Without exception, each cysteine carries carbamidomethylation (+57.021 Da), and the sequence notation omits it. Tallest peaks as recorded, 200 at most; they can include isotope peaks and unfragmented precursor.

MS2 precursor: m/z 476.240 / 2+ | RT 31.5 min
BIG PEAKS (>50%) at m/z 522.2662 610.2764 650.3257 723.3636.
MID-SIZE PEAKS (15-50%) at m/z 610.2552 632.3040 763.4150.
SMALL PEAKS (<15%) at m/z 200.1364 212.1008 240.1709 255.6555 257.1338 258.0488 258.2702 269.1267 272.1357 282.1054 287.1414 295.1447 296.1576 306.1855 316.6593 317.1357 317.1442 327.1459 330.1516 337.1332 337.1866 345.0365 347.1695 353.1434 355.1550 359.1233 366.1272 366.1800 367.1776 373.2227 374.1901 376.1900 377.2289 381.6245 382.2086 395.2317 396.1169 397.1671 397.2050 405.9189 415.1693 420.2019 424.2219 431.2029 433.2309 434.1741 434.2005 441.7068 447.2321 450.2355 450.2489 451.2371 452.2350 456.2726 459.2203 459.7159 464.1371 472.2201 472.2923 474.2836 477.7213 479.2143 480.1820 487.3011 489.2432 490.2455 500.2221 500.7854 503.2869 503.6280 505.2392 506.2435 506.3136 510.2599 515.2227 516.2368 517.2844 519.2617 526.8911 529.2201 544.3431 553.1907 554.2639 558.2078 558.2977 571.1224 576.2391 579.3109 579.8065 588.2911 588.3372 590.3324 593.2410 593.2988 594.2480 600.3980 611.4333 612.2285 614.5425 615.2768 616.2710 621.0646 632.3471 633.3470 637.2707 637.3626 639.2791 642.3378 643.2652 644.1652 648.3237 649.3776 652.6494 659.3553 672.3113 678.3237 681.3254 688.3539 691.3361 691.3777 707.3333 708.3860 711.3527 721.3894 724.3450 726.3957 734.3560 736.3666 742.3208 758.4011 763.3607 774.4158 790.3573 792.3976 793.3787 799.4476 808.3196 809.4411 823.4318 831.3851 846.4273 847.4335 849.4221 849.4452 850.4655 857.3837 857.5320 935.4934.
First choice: GMIQAFER (prob. 0.95)
Elemental formula: C41H66N12O12S; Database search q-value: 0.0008; Taxon: Caulobacter vibrioides; Observed mass: 950.465 Da; Order not fixed by the main ion series: G1-M2, A5-F6, E7-R8
Matched peaks:
y4	522.27
y5	650.33
y6	763.42
y6^2	382.21
b6	648.32
y3-17	434.20
y4-17	505.24
y5-18^2	316.66
internal QAF	347.17

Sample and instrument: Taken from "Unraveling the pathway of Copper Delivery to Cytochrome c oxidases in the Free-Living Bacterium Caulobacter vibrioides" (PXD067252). Material from Caulobacter vibrioides NA1000 was analysed. Sample details: strain: NA1000; material: whole cells. The peptides result from digestion with trypsin. MS instrument: timsTOF Pro.